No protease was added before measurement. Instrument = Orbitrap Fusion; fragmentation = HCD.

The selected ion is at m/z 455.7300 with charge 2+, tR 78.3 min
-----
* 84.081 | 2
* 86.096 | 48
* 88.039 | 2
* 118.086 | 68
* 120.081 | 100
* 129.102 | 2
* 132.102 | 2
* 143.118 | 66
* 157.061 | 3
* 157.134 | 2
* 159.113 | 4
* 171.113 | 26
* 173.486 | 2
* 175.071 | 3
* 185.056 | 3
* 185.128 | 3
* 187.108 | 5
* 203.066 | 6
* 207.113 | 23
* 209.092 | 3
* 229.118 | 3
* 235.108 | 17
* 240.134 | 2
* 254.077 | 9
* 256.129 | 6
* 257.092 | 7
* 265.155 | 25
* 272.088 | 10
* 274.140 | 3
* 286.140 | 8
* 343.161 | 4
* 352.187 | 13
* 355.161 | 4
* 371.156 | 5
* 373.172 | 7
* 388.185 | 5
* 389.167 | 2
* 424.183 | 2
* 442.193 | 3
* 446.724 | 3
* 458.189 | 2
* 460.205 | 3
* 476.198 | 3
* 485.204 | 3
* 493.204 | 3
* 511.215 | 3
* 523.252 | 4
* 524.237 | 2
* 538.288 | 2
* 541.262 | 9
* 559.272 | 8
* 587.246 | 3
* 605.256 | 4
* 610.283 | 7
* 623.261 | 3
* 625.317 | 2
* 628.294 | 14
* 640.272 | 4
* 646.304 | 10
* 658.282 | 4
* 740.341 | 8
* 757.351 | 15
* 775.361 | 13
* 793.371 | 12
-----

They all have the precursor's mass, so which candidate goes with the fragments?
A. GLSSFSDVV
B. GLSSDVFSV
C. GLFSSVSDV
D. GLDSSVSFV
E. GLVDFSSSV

It is D, GLDSSVSFV. Looking at matched b and y ions, we get 4 for A, 7 for B, 4 for C, 13 for D and 4 for E.

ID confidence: 99%
Peak identities: [(86.096, "imm. L/I"), (88.039, "imm. D"), (118.086, "y1+"), (120.081, "imm. F"), (143.118, "a2+"), (157.061, "int. SS-H2O"), (159.113, "int. SV-CO"), (171.113, "b2+"), (175.071, "int. SS"), (185.056, "int. DS-H2O"), (187.108, "int. SV"), (203.066, "int. DS"), (207.113, "int. SF-CO"), (229.118, "int. LD"), (235.108, "int. SF"), (256.129, "int. SSV-H2O"), (265.155, "y2+"), (274.140, "int. SSV"), (286.140, "b3+"), (352.187, "y3+"), (355.161, "b4-H2O+"), (373.172, "b4+"), (389.167, "int. DSSV"), (442.193, "b5-H2O+"), (446.724, "precursor-H2O++"), (460.205, "b5+"), (538.288, "y5+"), (541.262, "b6-H2O+"), (559.272, "b6+"), (625.317, "y6+"), (628.294, "b7-H2O+"), (646.304, "b7+"), (740.341, "y7+"), (775.361, "b8-H2O+"), (793.371, "b8+")]